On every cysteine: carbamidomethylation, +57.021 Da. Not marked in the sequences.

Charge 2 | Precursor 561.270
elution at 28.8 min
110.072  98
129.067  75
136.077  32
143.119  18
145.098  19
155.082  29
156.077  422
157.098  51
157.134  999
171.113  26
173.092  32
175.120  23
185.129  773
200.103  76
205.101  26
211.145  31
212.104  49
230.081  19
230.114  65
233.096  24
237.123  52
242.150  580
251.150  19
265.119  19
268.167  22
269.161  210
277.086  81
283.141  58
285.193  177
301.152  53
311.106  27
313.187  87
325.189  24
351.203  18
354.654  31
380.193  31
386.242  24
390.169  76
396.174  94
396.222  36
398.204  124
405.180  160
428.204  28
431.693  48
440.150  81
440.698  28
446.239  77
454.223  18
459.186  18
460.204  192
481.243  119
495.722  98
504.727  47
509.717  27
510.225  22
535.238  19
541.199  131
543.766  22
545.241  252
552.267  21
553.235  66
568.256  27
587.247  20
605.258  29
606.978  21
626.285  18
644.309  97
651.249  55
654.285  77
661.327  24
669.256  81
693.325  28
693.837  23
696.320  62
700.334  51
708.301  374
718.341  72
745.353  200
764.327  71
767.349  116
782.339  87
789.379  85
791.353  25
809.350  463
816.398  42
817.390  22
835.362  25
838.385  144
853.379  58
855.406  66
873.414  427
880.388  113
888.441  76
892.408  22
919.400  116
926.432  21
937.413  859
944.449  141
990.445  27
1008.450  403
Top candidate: LAGATYM(+15.99)EIH [firm]
PTMs: oxidation on M7
Elemental formula: C49H76N12O16S
Matched intensity: 83%
Backbone bonds with an ion: 9 of 9
Protein's organism: Homo sapiens
Observed mass: 1120.525 Da
Stretches of unproven order: none
Marked peaks:
156.077 y1
269.161 y2
398.204 y3
545.241 y4
708.301 y5
354.654 y5 2+
809.350 y6
405.180 y6 2+
880.388 y7
440.698 y7 2+
937.413 y8
1008.450 y9
504.727 y9 2+
185.129 b2
242.150 b3
313.187 b4
853.379 b8
251.150 y2-H2O
380.193 y3-H2O
481.243 y4-CH4SO
644.309 y5-CH4SO
745.353 y6-CH4SO
396.174 y6-H2O 2+
431.693 y7-H2O 2+
873.414 y8-CH4SO
919.400 y8-H2O
460.204 y8-H2O 2+
944.449 y9-CH4SO
990.445 y9-H2O
495.722 y9-H2O 2+
396.222 b5-H2O
789.379 b8-CH4SO
835.362 b8-H2O
157.134 a2
285.193 a4
552.267 precursor-H2O 2+
129.067 int AG
145.098 int AT-CO
155.082 int AT-H2O
173.092 int AT
200.103 int AGA
212.104 int GAT-H2O
230.114 int GAT
237.123 int TY-CO
265.119 int TY
277.086 int M(+15.99)E
301.152 int AGAT
311.106 int YM(+15.99)
390.169 int M(+15.99)EI
440.150 int YM(+15.99)E
541.199 int TYM(+15.99)E
553.235 int YM(+15.99)EI
110.072 imm. H
136.077 imm. Y

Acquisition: The sample was sourced from Homo sapiens. The data were collected using HCD fragmentation.